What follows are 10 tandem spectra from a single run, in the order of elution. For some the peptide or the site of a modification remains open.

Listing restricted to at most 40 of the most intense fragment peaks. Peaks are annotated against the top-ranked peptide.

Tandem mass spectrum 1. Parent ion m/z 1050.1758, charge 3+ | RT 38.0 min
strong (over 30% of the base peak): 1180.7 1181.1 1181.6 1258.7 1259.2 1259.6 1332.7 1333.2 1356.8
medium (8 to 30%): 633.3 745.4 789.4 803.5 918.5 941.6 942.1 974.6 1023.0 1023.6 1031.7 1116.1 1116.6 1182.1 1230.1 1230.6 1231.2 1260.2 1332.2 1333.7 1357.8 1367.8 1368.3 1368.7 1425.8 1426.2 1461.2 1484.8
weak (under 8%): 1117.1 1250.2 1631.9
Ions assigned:
y17(2+): 941.6
y18(2+): 1023.0
y20(2+): 1116.1
y21(2+): 1180.7
y22(2+): 1230.1
y23(2+): 1258.7
y24(2+): 1332.2
y25(2+): 1367.8
b6: 633.3
b8: 789.4
b9: 918.5
Top candidate: DIADAFGVEDAYTGDLETVREEAVQAVHK (90%)
Molecular formula: C136H210N36O50 | Theoretical neutral mass: 3147.4997 Da | Precursor error: +1.9 ppm | From protein: Lactaldehyde reductase (Blon_0540, B7GP41)

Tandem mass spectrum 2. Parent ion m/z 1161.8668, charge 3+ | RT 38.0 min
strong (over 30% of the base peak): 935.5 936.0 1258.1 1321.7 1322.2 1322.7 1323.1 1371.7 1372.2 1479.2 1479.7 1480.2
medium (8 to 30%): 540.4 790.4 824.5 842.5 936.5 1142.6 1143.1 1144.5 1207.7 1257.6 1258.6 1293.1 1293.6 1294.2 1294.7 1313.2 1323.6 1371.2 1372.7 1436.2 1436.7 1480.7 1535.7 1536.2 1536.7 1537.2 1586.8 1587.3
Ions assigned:
y5: 540.4
y7: 790.4
y17(2+): 935.5
y21(2+): 1142.6
y24(2+): 1293.1
y25(2+): 1321.7
y26(2+): 1371.2
y28(2+): 1479.2
y29(2+): 1535.7
b8: 842.5
b8-18: 824.5
b13 or y23(2+): 1257.6
Top candidate: NPTTISEVGATEGDLEPLAHDAFNDVC[+45.9877]TPGNPR (90%)
From protein: Lactaldehyde reductase (Blon_0540, B7GP41)

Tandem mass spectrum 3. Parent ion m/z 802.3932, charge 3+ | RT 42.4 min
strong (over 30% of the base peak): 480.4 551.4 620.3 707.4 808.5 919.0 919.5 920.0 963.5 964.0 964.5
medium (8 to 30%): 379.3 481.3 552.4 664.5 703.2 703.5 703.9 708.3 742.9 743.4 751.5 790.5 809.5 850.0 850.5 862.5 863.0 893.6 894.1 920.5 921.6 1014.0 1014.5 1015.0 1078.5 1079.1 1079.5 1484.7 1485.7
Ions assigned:
y3: 379.3
y4: 480.4
y5: 551.4
y6: 664.5
y7: 751.5
y8: 808.5
y9: 921.6
y17(2+): 850.0
y18(2+): 893.6
y20(2+): 1015.0
b5: 620.3
b6: 707.4
b14: 1484.7
b14(2+): 742.9
b19(2+): 963.5
b20(2+): 1014.0
b17-18(2+): 862.5
b18-18(2+): 919.0
b21-18(2+): 1078.5
y8-18 or b15-18(2+): 790.5
y4 isotope: 481.3
y5 isotope: 552.4
b6 isotope: 708.3
b14 isotope: 1485.7
Top candidate: MC[+45.9877]PIESPEGPNIGLIGSLATFGR (90%)
From protein: DNA-directed RNA polymerase subunit beta (rpoB, B7GUG7)

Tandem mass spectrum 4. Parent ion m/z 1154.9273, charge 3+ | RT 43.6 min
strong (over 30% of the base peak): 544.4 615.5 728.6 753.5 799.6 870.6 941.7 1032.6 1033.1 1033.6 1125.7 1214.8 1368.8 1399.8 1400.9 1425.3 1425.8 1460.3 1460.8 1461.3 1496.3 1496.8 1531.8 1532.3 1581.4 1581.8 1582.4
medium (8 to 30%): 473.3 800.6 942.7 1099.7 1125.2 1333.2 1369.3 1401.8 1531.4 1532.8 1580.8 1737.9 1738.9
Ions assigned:
y5: 473.3
y6: 544.4
y7: 615.5
y8: 728.6
y9: 799.6
y10: 870.6
y11: 941.7
y13: 1099.7
y14: 1214.8
y16: 1399.8
b8: 753.5
b17: 1737.9
b20(2+): 1032.6
b22(2+): 1125.2
b30(2+): 1460.3
b32(2+): 1531.4
b33(2+): 1580.8
y9 isotope: 800.6
y11 isotope: 942.7
y16 isotope: 1400.9
b17 isotope: 1738.9
Top candidate: IPVVSSVAPNEEDATEVLNVNADSAAAALAAAVGAR (90%)
Molecular formula: C147H244N42O54 | Theoretical neutral mass: 3461.7638 Da | Precursor error: -1.1 ppm | From protein: Acetylglutamate kinase (argB, B7GTP4)

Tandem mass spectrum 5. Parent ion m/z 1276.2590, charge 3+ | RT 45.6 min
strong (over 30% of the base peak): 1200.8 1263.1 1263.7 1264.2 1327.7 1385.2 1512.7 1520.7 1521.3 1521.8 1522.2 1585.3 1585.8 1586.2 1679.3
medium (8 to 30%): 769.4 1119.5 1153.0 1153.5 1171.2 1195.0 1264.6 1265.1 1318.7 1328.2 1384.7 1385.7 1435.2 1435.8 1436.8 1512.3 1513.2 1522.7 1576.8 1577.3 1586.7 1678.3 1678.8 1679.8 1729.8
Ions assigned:
y23(2+): 1263.1
y25(2+): 1384.7
y26(2+): 1435.2
y28(2+): 1520.7
y29(2+): 1585.3
y30(2+): 1678.3
y30(3+): 1119.5
y31(3+): 1153.0
b7-18: 769.4
Top candidate: DIAATWEGNTDQPGVEIAETISDTLM[+15.9949]DAYMKPAEK (30%); else DIAATWEGNTDQPGVEIAETISDTLMDAYM[+15.9949]KPAEK (25%)
Too few site-determining ions to place the modification firmly.

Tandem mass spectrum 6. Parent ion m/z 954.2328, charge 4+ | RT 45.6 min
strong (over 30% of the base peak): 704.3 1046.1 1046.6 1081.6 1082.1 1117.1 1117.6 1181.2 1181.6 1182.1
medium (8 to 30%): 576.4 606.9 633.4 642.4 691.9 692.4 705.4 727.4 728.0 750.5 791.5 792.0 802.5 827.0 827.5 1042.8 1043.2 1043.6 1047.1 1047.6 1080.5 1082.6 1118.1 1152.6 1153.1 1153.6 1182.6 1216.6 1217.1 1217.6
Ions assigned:
y6: 576.4
y8: 802.5
y19(2+): 1046.1
y20(2+): 1081.6
y21(2+): 1117.1
y22(2+): 1152.6
y23(2+): 1181.2
y24(2+): 1216.6
b6: 633.4
b7: 704.3
b19(2+): 827.0
b7 isotope: 705.4
Top candidate: FDVEAAAPVAAVAAVAGAAAPAEEEKDEFDVILSAVGDK (90%)
Molecular formula: C169H265N41O59 | Theoretical neutral mass: 3812.8996 Da | Precursor error: +0.6 ppm | From protein: Large ribosomal subunit protein bL12 (rplL, B7GNG8)

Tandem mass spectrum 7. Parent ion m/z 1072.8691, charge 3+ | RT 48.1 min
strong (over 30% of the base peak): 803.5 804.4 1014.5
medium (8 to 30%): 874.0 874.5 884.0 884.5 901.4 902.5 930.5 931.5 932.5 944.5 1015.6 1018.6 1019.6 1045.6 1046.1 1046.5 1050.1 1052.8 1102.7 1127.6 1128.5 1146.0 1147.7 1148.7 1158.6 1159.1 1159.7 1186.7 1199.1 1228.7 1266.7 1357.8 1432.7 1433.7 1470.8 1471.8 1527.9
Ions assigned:
y7: 803.5
y8: 931.5
y9: 1018.6
y10: 1147.7
y13: 1432.7
y17(2+): 874.0
y18(2+): 930.5
y20(2+): 1045.6
y22(2+): 1158.6
b9: 901.4
b10: 1014.5
b11: 1127.6
b12: 1228.7
b14: 1470.8
b15: 1527.9
b18-18(2+): 884.0
b13 or y12-18: 1357.8
y7 isotope: 804.4
b9 isotope: 902.5
y8 isotope: 932.5
b10 isotope: 1015.6
y9 isotope: 1019.6
b11 isotope: 1128.5
y10 isotope: 1148.7
b14 isotope: 1471.8
Top candidate: AQASDDVDVIITEIGGTVGDIESQPFLEAAR (90%)
Molecular formula: C138H222N36O52 | Theoretical neutral mass: 3215.5834 Da | Precursor error: +0.6 ppm | From protein: CTP synthase (pyrG, Q8G5X7)

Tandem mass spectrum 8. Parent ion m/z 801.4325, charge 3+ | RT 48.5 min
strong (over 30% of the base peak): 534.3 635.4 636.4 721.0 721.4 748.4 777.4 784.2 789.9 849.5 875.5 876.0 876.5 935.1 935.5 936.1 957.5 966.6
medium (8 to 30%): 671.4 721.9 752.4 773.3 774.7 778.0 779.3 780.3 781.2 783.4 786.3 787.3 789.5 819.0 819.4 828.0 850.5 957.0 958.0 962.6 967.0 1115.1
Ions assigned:
y4: 534.3
y5: 635.4
y6: 748.4
y7: 849.5
y8: 962.6
b14(2+): 671.4
b15(2+): 721.0
b16(2+): 777.4
b17(2+): 828.0
b19(2+): 935.1
y18-18(2+): 957.0
b17-18(2+): 819.0
b18-18(2+): 875.5
y5 isotope: 636.4
y7 isotope: 850.5
Top candidate: LTGSIPEGVTATDVVLTITDMLR (90%)
Molecular formula: C104H180N26O36S | Theoretical neutral mass: 2401.2774 Da | Precursor error: -0.7 ppm | From protein: Aconitate hydratase (Blon_0932, B7GQF2)

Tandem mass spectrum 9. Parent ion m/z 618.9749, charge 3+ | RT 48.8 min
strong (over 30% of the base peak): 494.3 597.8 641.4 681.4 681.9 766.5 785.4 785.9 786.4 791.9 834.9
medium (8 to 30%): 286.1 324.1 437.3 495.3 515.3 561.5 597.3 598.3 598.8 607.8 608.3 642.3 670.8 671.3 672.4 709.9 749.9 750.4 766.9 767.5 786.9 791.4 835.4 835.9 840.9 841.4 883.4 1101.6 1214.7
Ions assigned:
y2: 324.1
y3: 437.3
y4: 494.3
y5: 641.4
y7: 883.4
y12(2+): 670.8
y14(2+): 749.9
y15(2+): 785.4
y16(2+): 834.9
b3: 286.1
b6: 515.3
b12: 1101.6
b13: 1214.7
b13(2+): 607.8
b14(2+): 681.4
b15(2+): 709.9
b16(2+): 766.5
b17(2+): 841.4
y4 isotope: 495.3
Top candidate: DAVASAGSTLVELFGLC[+45.9877]R (90%)
From protein: DNA-directed RNA polymerase subunit alpha (rpoA, Q8G3Z3)

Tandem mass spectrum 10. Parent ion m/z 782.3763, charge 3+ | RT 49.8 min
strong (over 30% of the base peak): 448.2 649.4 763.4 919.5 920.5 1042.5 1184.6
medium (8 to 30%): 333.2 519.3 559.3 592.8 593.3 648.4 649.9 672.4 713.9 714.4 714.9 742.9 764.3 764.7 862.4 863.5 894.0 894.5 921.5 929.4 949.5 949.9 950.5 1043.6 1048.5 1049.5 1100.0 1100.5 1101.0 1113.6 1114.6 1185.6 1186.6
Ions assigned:
y2: 333.2
y3: 448.2
y4: 519.3
y5: 648.4
y6: 763.4
y7: 862.4
y8: 919.5
y9: 1048.5
y17(2+): 894.0
b6: 559.3
b7: 672.4
b10: 929.4
b11: 1042.5
b12: 1113.6
b13: 1184.6
b13(2+): 592.8
b14(2+): 649.4
b15(2+): 713.9
b20(2+): 949.5
b22(2+): 1100.0
y6 isotope: 764.3
y8 isotope: 920.5
b11 isotope: 1043.6
y9 isotope: 1049.5
b12 isotope: 1114.6
b13 isotope: 1185.6
Top candidate: DSAGEVLDAAIAALEGVDEADWK (99%)
Molecular formula: C101H157N25O39 | Theoretical neutral mass: 2344.1071 Da | Precursor error: +0.0 ppm | From protein: Glutamate--tRNA ligase (gltX, B7GT97)

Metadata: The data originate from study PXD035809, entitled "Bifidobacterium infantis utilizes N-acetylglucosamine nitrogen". The study's record names Bifidobacterium longum subsp. infantis and Bifidobacterium longum subsp. infantis ATCC 15697 = JCM 1222 = DSM 20088. The study tests whether Bifidobacterium longum subsp. infantis can use the nitrogen in N-acetylglucosamine (NAG), an amino sugar residue of human milk oligosaccharides, as a nitrogen source. The type strain was grown in modified MRS with complex nitrogen, L-cysteine only, or L-cysteine plus NAG, in triplicate. Some cultures carried 15N-labeled NAG or 15N-labeled L-cysteine so that incorporation into the proteome could be tracked and compared. Conditions of this sample: strain: ATCC 15697 (UMA 272); material: cells; medium: modified MRS with L-cysteine 0.03% only; time: mid-exponential phase. Proteolysis was carried out with trypsin. The instrument used was Orbitrap Fusion. Fragment m/z values are accurate only to about 0.5.